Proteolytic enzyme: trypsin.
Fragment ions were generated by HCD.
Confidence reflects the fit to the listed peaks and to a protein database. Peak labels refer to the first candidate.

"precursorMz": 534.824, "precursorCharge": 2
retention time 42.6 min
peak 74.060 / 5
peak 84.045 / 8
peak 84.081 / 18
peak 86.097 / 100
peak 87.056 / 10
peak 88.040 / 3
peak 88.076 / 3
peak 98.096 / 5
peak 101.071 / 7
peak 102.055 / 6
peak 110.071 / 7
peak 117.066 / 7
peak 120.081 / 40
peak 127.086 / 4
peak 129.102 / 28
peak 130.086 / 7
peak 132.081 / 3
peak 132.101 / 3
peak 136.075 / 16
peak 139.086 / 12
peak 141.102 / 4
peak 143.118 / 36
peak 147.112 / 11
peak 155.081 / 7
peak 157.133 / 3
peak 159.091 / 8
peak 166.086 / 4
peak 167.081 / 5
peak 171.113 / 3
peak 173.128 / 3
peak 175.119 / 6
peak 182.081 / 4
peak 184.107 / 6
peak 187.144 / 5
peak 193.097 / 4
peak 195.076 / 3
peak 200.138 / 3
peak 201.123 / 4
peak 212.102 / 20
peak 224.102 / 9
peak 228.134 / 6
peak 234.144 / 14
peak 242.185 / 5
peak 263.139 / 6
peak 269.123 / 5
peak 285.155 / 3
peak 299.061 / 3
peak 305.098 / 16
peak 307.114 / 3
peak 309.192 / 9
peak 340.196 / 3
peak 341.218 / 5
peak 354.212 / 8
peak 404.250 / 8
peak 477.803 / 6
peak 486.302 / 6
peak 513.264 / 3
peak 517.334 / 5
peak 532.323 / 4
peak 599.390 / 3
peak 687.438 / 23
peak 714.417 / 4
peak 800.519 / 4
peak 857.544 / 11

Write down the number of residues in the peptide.
The peptide is 11 residues long.

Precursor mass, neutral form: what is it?
Take the m/z, subtract 1.00728, multiply what remains by 2, and you get 1067.633 Da.

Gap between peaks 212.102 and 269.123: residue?
Observed 57.021, residue mass 57.021, matched to glycine (G).

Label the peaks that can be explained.
147.112  y1 +K
234.144  y2 +S
404.250  y4 +GI
517.334  y5 +L
687.438  y7 +GL
800.519  y8 +I
857.544  y9 +G
477.803  y10^2 +P
212.102  b2 +(+57.02)-GP
269.123  b3 +G
129.102  y1-H2O
130.086  y1-NH3
87.056  a1
184.107  a2
228.134  internal GIG
341.218  internal GIGL
84.081  imm K-NH3
86.097  imm L/I

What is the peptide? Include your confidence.
1. (+57.02)-GPGIGLLGISK, probability 85%

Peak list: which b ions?
b2 and b3.